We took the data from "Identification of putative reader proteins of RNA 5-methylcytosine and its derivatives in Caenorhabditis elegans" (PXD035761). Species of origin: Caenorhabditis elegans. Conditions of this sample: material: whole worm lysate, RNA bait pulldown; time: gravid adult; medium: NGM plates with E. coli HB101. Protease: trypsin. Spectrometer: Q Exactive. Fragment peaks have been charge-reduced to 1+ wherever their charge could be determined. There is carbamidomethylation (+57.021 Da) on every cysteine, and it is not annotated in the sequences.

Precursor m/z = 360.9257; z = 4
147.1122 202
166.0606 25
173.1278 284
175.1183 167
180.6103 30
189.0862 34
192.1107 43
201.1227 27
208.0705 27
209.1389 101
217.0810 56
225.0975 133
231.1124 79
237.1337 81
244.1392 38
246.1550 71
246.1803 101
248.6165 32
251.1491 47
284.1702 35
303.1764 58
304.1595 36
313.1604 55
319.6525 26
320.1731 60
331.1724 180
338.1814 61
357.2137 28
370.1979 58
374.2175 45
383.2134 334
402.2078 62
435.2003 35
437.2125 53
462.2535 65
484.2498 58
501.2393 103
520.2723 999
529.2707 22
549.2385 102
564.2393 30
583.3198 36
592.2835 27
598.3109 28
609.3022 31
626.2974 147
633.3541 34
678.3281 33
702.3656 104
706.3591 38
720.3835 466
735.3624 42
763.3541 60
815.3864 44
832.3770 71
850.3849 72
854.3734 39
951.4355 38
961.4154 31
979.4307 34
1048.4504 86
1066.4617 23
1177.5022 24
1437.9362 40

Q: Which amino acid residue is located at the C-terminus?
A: Lysine, K.

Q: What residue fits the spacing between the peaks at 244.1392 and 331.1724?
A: Gap 87.0332: serine (S), residue mass 87.0320.

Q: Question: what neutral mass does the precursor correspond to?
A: By the relation M = (m/z − 1.00728) × 4, M is 1439.674 Da.

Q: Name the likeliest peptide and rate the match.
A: RSSASHHSESEVK, 99%

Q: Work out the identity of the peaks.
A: 147.1122: y1; 244.1392: b2; 246.1803: y2; 303.1764: a3; 313.1604: b3-H2O; 331.1724: b3; 357.2137: y3-H2O; 402.2078: b4; 462.2535: y4; 626.2974: b6; 678.3281: y6; 735.3624: a7; 763.3541: b7; 815.3864: y7; 832.3770: b8-H2O; 850.3849: b8; 951.4355: a9; 961.4154: b9-H2O; 979.4307: b9; 1048.4504: b10-H2O; 1066.4617: b10; 1177.5022: b11-H2O

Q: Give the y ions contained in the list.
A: y1, y2, y4, y6 and y7.

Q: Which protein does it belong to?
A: Small ribosomal subunit protein eS6 (rps-6, Q9NEN6), residues 229 to 241.

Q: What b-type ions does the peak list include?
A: b2, b3, b4, b6, b7, b8, b9 and b10.